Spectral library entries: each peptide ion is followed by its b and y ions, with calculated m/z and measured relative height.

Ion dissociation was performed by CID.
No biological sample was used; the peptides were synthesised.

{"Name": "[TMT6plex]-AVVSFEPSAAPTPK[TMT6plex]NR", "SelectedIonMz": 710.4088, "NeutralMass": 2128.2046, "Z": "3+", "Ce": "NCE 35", "peaks": [[301.207, 12, "b1"], [372.240, 8, "y4^2"], [400.276, 19, "b2"], [422.764, 2, "y5^2"], [471.290, 23, "y6^2"], [499.344, 19, "b3"], [506.809, 14, "y7^2"], [542.327, 9, "y8^2"], [586.376, 19, "b4"], [634.370, 100, "y10^2"], [698.891, 7, "y11^2"], [733.445, 16, "b5"], [743.473, 9, "y4"], [772.425, 5, "y12^2"], [815.941, 27, "y13^2"], [844.520, 5, "y5"], [862.487, 99, "b6"], [865.475, 28, "y14^2"], [915.010, 10, "y15^2"], [941.573, 63, "y6"], [978.054, 15, "b15^2"], [1012.610, 12, "y7"], [1046.572, 3, "b8"], [1083.647, 3, "y8"], [1117.609, 4, "b9"], [1170.679, 3, "y9"], [1188.646, 8, "b10"], [1267.732, 13, "y10"], [1386.747, 2, "b12"], [1396.775, 1, "y11"]]}

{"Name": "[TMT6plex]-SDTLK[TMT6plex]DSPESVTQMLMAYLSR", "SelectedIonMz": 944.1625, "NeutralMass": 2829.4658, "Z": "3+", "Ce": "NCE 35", "peaks": [[317.202, 3, "b1"], [375.235, 3, "y3"], [432.229, 22, "b2"], [502.313, 7, "b5^2"], [533.277, 5, "b3"], [538.298, 8, "y4"], [559.827, 100, "b6^2"], [603.343, 21, "b7^2"], [607.307, 3, "y10^2"], [609.336, 12, "y5"], [646.361, 5, "b4"], [651.869, 4, "b8^2"], [656.841, 1, "y11^2"], [700.357, 2, "y12^2"], [716.390, 35, "b9^2"], [740.376, 17, "y6"], [759.906, 17, "b10^2"], [764.879, 2, "y13^2"], [809.440, 15, "b11^2"], [813.405, 6, "y14^2"], [853.460, 22, "y7"], [856.921, 3, "y15^2"], [859.964, 12, "b12^2"], [914.434, 10, "y16^2"], [923.994, 48, "b13^2"], [984.501, 24, "y8"], [989.514, 30, "b14^2"], [1003.619, 5, "b5"], [1046.056, 14, "b15^2"], [1093.063, 10, "y17^2"], [1111.576, 13, "b16^2"], [1112.559, 21, "y9"], [1118.646, 12, "b6"], [1147.095, 10, "b17^2"], [1149.605, 6, "y18^2"], [1200.129, 36, "y19^2"], [1205.678, 6, "b7"], [1213.607, 30, "y10"], [1228.626, 14, "b18^2"], [1257.643, 6, "y20^2"], [1285.168, 3, "b19^2"], [1302.731, 2, "b8"], [1312.675, 6, "y11"], [1328.684, 17, "b20^2"], [1399.707, 13, "y12"], [1431.773, 2, "b9"], [1528.750, 2, "y13"], [1617.874, 1, "b11"], [1625.803, 11, "y14"], [1712.835, 29, "y15"], [1827.862, 2, "y16"]]}

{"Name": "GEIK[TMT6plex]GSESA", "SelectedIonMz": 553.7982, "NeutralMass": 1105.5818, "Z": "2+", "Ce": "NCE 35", "peaks": [[177.087, 9, "y2"], [187.071, 3, "b2"], [300.155, 3, "b3"], [306.130, 7, "y3"], [357.721, 1, "b5^2"], [393.162, 5, "y4"], [401.237, 6, "b6^2"], [404.224, 2, "y6^2"], [450.183, 22, "y5"], [460.766, 36, "y7^2"], [465.758, 55, "b7^2"], [509.274, 100, "b8^2"], [525.287, 4, "y8^2"], [657.413, 49, "b4"], [714.435, 9, "b5"], [801.467, 26, "b6"], [807.441, 20, "y6"], [920.525, 3, "y7"], [930.509, 39, "b7"]]}

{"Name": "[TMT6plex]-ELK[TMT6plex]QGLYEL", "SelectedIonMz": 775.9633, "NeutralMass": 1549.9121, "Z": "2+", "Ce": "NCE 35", "peaks": [[359.213, 9, "b1"], [424.208, 1, "y3"], [472.297, 4, "b2"], [479.310, 14, "b4^2"], [507.821, 29, "b5^2"], [564.363, 55, "b6^2"], [645.895, 84, "b7^2"], [710.416, 100, "b8^2"], [722.372, 1, "y6"], [829.555, 7, "b3"], [957.613, 4, "b4"], [1014.635, 3, "b5"], [1079.630, 8, "y7"], [1127.719, 6, "b6"], [1192.714, 9, "y8"], [1290.782, 2, "b7"]]}

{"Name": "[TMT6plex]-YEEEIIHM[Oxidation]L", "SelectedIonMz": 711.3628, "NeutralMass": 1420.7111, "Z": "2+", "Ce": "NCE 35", "peaks": [[279.137, 9, "y2"], [416.196, 24, "y3"], [522.276, 2, "b2"], [529.280, 7, "y4"], [572.298, 93, "b7^2"], [642.364, 4, "y5"], [645.815, 100, "b8^2"], [651.319, 4, "b3"], [780.361, 13, "b4"], [893.445, 33, "b5"], [1006.529, 87, "b6"], [1143.588, 13, "b7"]]}

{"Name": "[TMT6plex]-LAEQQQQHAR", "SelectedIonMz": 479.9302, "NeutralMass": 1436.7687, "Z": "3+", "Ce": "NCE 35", "peaks": [[175.119, 19, "y1"], [192.111, 6, "y3^2"], [246.156, 53, "y2"], [256.140, 3, "y4^2"], [320.170, 3, "y5^2"], [343.254, 14, "b1"], [383.215, 58, "y3"], [384.199, 17, "y6^2"], [414.291, 64, "b2"], [448.228, 56, "y7^2"], [511.274, 69, "y4"], [512.750, 17, "y8^2"], [543.334, 100, "b3"], [548.268, 6, "y9^2"], [596.817, 39, "b8^2"], [632.336, 31, "b9^2"], [639.332, 53, "y5"], [671.393, 56, "b4"], [767.391, 14, "y6"], [799.451, 19, "b5"], [927.510, 6, "b6"], [1055.568, 6, "b7"]]}

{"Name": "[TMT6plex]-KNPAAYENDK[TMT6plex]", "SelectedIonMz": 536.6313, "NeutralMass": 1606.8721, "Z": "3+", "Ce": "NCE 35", "peaks": [[236.658, 2, "b2^2"], [246.155, 2, "y2^2"], [285.184, 7, "b3^2"], [303.176, 2, "y3^2"], [320.703, 19, "b4^2"], [356.221, 36, "b5^2"], [358.265, 3, "b1"], [367.698, 3, "y4^2"], [376.276, 22, "y1"], [437.753, 56, "b6^2"], [449.229, 22, "y5^2"], [472.308, 17, "b2"], [484.748, 15, "y6^2"], [491.303, 24, "y2"], [502.274, 100, "b7^2"], [520.267, 14, "y7^2"], [559.296, 29, "b8^2"], [569.361, 7, "b3"], [605.346, 37, "y3"], [616.809, 34, "b9^2"], [625.814, 5, "y9^2"], [640.398, 8, "b4"], [711.435, 17, "b5"], [734.388, 10, "y4"], [874.498, 3, "b6"], [897.452, 14, "y5"], [968.489, 5, "y6"]]}

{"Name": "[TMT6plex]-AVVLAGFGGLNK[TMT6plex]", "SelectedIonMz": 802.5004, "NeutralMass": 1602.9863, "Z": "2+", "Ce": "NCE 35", "peaks": [[301.207, 27, "b1"], [376.276, 13, "y1"], [400.276, 49, "b2"], [490.319, 18, "y2"], [499.344, 74, "b3"], [603.403, 7, "y3"], [612.428, 74, "b4"], [660.424, 23, "y4"], [683.465, 78, "b5"], [717.446, 57, "y5"], [740.487, 34, "b6"], [864.514, 26, "y6"], [887.555, 33, "b7"], [921.536, 100, "y7"], [944.577, 16, "b8"], [992.573, 78, "y8"], [1001.598, 7, "b9"], [1105.657, 59, "y9"], [1114.682, 10, "b10"], [1204.725, 38, "y10"], [1228.725, 10, "b11"], [1303.794, 16, "y11"]]}

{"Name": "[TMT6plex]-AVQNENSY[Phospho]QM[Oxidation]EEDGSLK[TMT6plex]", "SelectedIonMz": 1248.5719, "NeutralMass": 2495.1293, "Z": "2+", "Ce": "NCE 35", "peaks": [[376.276, 11, "y1"], [400.276, 7, "b2"], [489.360, 7, "y2"], [528.334, 11, "b3"], [576.392, 4, "y3"], [633.413, 100, "y4"], [641.313, 2, "y9^2"], [642.377, 11, "b4"], [748.440, 15, "y5"], [771.420, 20, "b5"], [877.483, 14, "y6"], [885.463, 17, "b6"], [972.495, 7, "b7"], [1006.525, 8, "y7"], [1098.472, 1, "y16^2"], [1153.561, 10, "y8"], [1215.524, 16, "b8"], [1281.619, 3, "y9"], [1343.583, 10, "b9"], [1490.618, 4, "b10"], [1524.649, 3, "y10"], [1611.681, 7, "y11"], [1619.661, 6, "b11"], [1725.724, 7, "y12"], [1748.704, 8, "b12"], [1854.767, 1, "y13"], [1863.731, 46, "b13"], [1920.752, 2, "b14"], [1968.810, 4, "y14"]]}

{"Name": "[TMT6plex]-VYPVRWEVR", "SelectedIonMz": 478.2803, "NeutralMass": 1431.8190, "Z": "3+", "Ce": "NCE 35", "peaks": [[175.119, 9, "y1"], [274.187, 47, "y2"], [329.239, 5, "b1"], [403.230, 2, "y3"], [422.766, 10, "b5^2"], [471.269, 1, "y7^2"], [492.302, 16, "b2"], [515.805, 4, "b6^2"], [552.801, 5, "y8^2"], [580.327, 100, "b7^2"], [589.355, 14, "b3"], [629.861, 23, "b8^2"], [688.423, 4, "b4"]]}